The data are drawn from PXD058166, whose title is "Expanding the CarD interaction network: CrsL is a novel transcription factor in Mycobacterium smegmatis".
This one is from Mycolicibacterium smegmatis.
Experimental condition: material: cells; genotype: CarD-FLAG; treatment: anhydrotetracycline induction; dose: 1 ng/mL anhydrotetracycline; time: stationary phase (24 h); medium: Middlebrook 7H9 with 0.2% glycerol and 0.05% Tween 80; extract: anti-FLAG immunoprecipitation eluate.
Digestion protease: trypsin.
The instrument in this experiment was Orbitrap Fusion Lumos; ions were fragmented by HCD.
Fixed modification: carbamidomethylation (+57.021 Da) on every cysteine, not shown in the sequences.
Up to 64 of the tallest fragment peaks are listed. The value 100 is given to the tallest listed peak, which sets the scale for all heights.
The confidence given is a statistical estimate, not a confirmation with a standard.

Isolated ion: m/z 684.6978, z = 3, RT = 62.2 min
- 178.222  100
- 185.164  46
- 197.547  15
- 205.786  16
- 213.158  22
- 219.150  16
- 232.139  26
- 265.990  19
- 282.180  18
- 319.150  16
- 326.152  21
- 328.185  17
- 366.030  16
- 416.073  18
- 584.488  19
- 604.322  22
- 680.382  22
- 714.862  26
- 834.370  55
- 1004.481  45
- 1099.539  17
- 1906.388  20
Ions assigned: 232.139: y2, 604.322: y5, 834.370: y7, 1004.481: y9, 213.158: b2, 328.185: b3, 185.164: a2, 282.180: int PLA
Ranking: {"LVDVPTPLAAAGIDDCLVGR": "high, 90%"}
Mods: only the fixed ones
Monoisotopic mass: 2051.0721 Da
Mass error: -0.3 ppm
Share of listed intensity explained: 43%
Bonds covered: 6 of 19
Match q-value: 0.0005
Species: Mycolicibacterium smegmatis
Precursor neutral mass: 2051.072 Da
Order not shown by the fragments: L1-V2, V4-A11, G12-I13, C16-V18, G19-R20